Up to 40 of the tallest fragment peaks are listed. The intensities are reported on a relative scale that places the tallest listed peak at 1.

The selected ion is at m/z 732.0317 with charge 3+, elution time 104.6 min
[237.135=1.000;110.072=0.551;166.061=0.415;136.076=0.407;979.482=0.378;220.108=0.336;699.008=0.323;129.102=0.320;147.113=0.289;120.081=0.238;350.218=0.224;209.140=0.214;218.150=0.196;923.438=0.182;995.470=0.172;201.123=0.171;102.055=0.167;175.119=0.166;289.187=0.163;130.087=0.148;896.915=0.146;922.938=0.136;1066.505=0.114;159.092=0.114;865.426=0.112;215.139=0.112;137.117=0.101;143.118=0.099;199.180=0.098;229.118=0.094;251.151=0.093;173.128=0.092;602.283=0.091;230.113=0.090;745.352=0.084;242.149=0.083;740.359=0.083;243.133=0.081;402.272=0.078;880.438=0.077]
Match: VHLDIQVGEHAN[Deamidated]DYAEIAAK
How sure: very high
Elemental formula: C96H148N26O33 | Monoisotopic mass: 2193.0702 Da | Precursor error: +1.4 ppm | Share of listed intensity explained: 76% | Backbone bonds with an ion: 12 of 19 | Protein: Transmembrane emp24 domain-containing protein 9 (TMED9, Q9BVK6) | Position in protein: 139-158 | Species: Homo sapiens | Measured neutral mass: 2193.073 Da
Interpreted peaks: 147.113 y1, 218.150 y2, 289.187 y3, 402.272 y4, 880.438 y8, 995.470 y9, 1066.505 y10, 602.283 y11^2+, 865.426 y16^2+, 922.938 y17^2+, 979.482 y18^2+, 699.008 y19^3+, 237.135 b2, 350.218 b3, 896.915 b16^2+, 129.102 y1-H2O, 130.087 y1-NH3, 201.123 y2-NH3, 209.140 a2, 215.139 internal EI-CO, 229.118 internal LD, 242.149 internal IQ, 243.133 internal EI, 251.151 internal HL, 102.055 imm(E), 110.072 imm(H), 136.076 imm(Y), 923.438 y17^2+ iso1

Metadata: Derived from Homo sapiens. Proteome characterization of gland-confined prostate tumours and adjacent non-malignant prostate tissue from formalin-fixed paraffin-embedded radical prostatectomy specimens. Each sample was quantified against a spiked-in Super-SILAC standard and fractionated by strong anion exchange; this part holds five samples of six fractions each. Cleaved with trypsin. Fragmentation type: HCD.